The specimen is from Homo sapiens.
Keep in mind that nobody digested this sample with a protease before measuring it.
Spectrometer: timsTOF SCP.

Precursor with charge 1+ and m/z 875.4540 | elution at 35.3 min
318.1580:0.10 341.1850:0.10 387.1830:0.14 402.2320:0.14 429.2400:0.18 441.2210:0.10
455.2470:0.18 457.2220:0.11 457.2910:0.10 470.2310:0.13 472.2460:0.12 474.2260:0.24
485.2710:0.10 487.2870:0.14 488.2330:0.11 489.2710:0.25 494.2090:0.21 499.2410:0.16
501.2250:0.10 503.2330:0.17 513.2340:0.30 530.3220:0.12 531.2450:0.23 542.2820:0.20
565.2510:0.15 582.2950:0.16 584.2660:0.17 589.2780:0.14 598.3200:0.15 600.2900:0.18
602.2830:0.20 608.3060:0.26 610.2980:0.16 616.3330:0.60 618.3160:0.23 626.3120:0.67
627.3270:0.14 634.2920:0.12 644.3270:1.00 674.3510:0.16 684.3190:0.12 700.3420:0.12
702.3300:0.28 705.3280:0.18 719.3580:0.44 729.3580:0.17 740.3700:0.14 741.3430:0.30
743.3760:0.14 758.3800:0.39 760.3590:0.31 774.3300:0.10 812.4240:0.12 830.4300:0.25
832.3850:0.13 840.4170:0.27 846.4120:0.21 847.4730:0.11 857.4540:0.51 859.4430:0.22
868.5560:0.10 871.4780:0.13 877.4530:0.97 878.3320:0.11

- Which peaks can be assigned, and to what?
  644.33 [b7]; 626.31 [b7-H2O]; 616.33 [a7]; 857.45 [precursor-H2O]; 719.36 [y7]; 758.38 [b8]; 513.23 [b6-H2O]; 741.34 [b8-NH3]; 702.33 [y7-NH3]; 489.27 [y5]; 474.23 [b5]; 531.25 [b6]; 618.32 [y6]; 600.29 [y6-H2O]; 402.23 [y4]; 387.18 [b4]; 740.37 [b8-H2O]; 472.25 [y5-NH3]

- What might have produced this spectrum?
    GVTESGLNV (confidence 0.99)